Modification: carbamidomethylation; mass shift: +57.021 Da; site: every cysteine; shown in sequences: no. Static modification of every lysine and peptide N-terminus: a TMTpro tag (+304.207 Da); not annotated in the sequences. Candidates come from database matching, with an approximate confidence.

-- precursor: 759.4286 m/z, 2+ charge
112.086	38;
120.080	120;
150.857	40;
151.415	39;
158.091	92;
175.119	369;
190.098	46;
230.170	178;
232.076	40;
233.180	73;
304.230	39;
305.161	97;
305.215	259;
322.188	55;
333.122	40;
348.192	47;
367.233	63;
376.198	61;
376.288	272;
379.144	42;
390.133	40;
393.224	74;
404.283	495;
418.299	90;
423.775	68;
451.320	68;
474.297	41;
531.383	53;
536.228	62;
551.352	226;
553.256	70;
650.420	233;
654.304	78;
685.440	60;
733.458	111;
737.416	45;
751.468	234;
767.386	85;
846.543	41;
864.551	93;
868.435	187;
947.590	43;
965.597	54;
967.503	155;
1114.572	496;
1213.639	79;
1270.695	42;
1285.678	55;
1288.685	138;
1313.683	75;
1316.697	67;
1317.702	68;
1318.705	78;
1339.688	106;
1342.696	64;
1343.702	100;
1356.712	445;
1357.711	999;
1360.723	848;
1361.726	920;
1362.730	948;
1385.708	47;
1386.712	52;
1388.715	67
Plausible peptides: {"VFVTLTCAFR": "99%"}
Mods: only the fixed ones; Molecular formula: C64[13C]7H113N15[15N]2O17S; Monoisotopic mass: 1516.8397 Da; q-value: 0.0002; Protein: Beta-arrestin-2 (ARRB2, P32121); Neutral mass: 1516.843 Da
Peak labels:
112.086 → R-NH3 immonium
120.080 → F immonium
158.091 → y1-NH3
175.119 → y1
305.161 → y2-NH3
305.215 → intact tag
322.188 → y2
333.122 → int. TCA
348.192 → int. FVT
376.198 → y3-NH3
376.288 → a1
379.144 → int. CAF
393.224 → y3
404.283 → b1
536.228 → y4-NH3
551.352 → b2
553.256 → y4
650.420 → b3
654.304 → y5
733.458 → b4-H2O
751.468 → b4
767.386 → y6
846.543 → b5-H2O
864.551 → b5
868.435 → y7
947.590 → b6-H2O
965.597 → b6
967.503 → y8
1114.572 → y9

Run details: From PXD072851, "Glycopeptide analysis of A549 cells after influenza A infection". Sample conditions: organism: Homo sapiens; influenza A virus; strain: A549; material: cells; fraction: F14. Protease for the digest: trypsin. Fragmentation by HCD.